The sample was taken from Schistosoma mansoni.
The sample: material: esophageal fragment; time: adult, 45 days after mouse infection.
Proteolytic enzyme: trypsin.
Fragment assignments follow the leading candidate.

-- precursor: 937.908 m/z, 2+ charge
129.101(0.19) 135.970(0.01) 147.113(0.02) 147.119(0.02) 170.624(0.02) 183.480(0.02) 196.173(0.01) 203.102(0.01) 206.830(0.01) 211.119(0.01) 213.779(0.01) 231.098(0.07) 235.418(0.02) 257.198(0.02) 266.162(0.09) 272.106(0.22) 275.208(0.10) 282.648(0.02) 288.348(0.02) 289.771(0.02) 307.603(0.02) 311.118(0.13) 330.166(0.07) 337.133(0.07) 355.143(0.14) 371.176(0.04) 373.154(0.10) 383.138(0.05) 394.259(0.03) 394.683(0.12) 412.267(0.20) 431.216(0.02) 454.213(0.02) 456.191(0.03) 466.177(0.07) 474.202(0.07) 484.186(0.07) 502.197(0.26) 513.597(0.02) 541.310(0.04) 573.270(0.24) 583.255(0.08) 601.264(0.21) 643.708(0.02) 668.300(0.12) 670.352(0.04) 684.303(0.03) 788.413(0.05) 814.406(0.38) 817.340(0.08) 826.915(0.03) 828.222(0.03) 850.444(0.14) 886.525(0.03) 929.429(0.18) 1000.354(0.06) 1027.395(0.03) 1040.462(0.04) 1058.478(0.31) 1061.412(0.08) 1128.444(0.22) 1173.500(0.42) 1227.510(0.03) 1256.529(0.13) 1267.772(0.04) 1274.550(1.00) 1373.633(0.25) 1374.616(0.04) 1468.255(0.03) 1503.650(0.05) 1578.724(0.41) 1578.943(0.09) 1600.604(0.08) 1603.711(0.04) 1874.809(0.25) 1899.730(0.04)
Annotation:
- y1 +K, 147.11
- y2 +K, 275.21
- y3 +H, 412.27
- y4 +E, 541.31
- y5 +E, 670.35
- y7 +GS, 814.41
- y8 +D, 929.43
- y9 +E, 1058.48
- y10 +D, 1173.50
- y11 +T, 1274.55
- y14 +TEV, 1603.71
- b2 +C[+39.9949]K, 272.11
- b3 +T, 373.15
- b4 +E, 502.20
- b5 +V, 601.26
- b7 +TD, 817.34
- b9 +ED, 1061.41
- b14, 1600.60
- y1-H2O, 129.10
- y2-H2O, 257.20
- y3-H2O, 394.26
- y9-H2O, 1040.46
- y11-H2O, 1256.53
- b3-H2O, 355.14
- b4-H2O, 484.19
- b5-H2O, 583.26
- b6-H2O, 684.30
- a4, 474.20
- a5, 573.27
- precursor, 1874.81
- TE-CO internal, 203.10
- TE internal, 231.10
- HK internal, 266.16
- TEV internal, 330.17
- TEVT internal, 431.22
Likeliest peptide: C[+39.9949]KTEVTDEDGSEEHKK
Match probability: 75%
Measured neutral mass: 1873.801 Da